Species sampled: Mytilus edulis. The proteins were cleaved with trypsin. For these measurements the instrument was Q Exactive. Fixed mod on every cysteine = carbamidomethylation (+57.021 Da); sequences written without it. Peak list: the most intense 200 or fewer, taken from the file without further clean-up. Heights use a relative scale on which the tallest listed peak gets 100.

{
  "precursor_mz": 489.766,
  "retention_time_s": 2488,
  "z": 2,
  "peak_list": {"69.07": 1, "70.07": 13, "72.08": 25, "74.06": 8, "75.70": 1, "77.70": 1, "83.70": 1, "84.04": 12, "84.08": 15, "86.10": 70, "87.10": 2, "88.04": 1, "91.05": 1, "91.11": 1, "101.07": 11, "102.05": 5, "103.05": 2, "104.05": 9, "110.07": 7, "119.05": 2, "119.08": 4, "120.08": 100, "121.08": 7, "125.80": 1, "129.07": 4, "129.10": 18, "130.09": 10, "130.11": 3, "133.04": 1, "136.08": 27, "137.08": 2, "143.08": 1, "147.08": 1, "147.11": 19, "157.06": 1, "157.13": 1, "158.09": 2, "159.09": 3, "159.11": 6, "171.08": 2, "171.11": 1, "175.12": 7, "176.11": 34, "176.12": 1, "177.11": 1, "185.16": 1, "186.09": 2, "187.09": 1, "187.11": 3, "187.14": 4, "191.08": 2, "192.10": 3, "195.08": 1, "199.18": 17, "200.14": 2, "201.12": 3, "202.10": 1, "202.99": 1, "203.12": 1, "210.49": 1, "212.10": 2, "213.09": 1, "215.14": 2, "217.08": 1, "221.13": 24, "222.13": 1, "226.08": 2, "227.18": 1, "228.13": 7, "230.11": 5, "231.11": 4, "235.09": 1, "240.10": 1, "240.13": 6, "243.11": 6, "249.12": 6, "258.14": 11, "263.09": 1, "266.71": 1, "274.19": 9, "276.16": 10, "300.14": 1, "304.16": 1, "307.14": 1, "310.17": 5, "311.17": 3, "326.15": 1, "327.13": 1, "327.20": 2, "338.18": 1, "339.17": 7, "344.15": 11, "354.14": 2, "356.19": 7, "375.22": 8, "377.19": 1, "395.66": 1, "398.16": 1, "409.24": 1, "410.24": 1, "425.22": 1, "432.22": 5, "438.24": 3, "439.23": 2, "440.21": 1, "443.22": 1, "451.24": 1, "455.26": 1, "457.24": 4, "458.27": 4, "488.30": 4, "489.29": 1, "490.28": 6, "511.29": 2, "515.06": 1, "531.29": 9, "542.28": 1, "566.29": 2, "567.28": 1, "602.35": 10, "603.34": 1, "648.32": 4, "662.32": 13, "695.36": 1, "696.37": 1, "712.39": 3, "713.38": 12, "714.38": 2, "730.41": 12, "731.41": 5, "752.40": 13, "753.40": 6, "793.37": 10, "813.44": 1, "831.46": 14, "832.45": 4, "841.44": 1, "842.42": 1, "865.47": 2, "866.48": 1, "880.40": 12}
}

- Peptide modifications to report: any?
  Negative.

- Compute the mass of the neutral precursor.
  From (m/z − 1.00728) × 2 we get 977.517 Da.

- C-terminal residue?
  K = lysine.

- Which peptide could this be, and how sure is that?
  FTQNLVEK (99%)

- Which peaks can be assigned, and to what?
    120.08 imm. F
  86.10 imm. L/I
  72.08 imm. V
  221.13 a2
  147.11 y1
  129.10 y1-H2O
  84.08 imm. K-NH3
  831.46 y7
  730.41 y6
  84.04 imm. E-H2O
  713.38 y6-NH3
  258.14 y2-H2O
  344.15 internal TQN
  101.07 imm. Q
  602.35 y5
  276.16 y2
  130.09 y1-NH3
  74.06 imm. T
  375.22 y3
  356.19 internal QNL
  121.08 imm. F iso1
  228.13 internal NL
  249.12 b2
  243.11 internal QN
  102.05 imm. E
  731.41 y6 iso1
  230.11 internal TQ
  832.45 y7 iso1
  231.11 b2-H2O
  457.24 internal TQNL
  712.39 y6-H2O
  130.11 y1-H2O iso1
  714.38 y6-NH3 iso1
  327.20 internal NLV
  87.10 imm. L/I iso1
  200.14 internal NL-CO
  212.10 internal TQ-H2O
  222.13 a2 iso1
  455.26 internal QNLV
  326.15 internal TQN-H2O

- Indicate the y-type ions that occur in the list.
  y1, y2, y3, y5, y6 and y7.

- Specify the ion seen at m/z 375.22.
  m/z 375.22 corresponds to y3, i.e. the last 3 residues (VEK), charge 1+.